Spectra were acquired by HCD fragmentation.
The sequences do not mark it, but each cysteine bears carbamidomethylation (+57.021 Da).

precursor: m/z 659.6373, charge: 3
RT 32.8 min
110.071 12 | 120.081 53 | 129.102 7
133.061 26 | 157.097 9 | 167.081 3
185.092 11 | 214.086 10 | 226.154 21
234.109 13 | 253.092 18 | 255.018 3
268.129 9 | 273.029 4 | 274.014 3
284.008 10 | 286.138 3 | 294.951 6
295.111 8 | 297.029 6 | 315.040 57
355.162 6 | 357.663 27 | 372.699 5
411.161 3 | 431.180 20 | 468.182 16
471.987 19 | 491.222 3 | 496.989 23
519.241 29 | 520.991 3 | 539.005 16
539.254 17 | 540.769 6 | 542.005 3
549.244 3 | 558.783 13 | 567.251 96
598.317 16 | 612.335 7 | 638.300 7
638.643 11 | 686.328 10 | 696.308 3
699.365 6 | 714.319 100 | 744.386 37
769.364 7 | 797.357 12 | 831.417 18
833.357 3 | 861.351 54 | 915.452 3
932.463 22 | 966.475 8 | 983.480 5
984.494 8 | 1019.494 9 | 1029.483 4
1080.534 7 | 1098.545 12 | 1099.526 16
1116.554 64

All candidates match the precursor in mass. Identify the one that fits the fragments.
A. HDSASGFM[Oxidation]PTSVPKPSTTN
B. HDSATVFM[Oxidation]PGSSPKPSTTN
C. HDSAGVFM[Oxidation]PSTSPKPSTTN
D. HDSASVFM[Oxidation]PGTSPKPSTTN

Which one? C, HDSAGVFM[Oxidation]PSTSPKPSTTN.

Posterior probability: 99%
Matched peaks: {"Imm-H": 110.071, "Imm-F": 120.081, "GV-CO internal": 129.102, "y1": 133.061, "GV internal": 157.097, "PS-H2O internal": 167.081, "PS internal": 185.092, "PK internal": 226.154, "y2": 234.109, "b2": 253.092, "PST-H2O internal": 268.129, "PST internal": 286.138, "FM[Oxidation] internal": 295.111, "b7++": 357.663, "y7++": 372.699, "b4": 411.161, "b8++": 431.180, "b5": 468.182, "y5": 519.241, "a6": 539.254, "b6-H2O": 549.244, "y11++": 558.783, "b6": 567.251, "PSTSPK internal": 598.317, "PKPSTT internal": 612.335, "prec-CH4SO+++": 638.300, "a7": 686.328, "b7-H2O": 696.308, "b7": 714.319, "y7": 744.386, "b15-H2O++": 769.364, "b8-CH4SO": 797.357, "y8": 831.417, "a8": 833.357, "b8": 861.351, "y9": 932.463, "y10": 1019.494, "y11-H2O": 1098.545, "y11-NH3": 1099.526, "y11": 1116.554}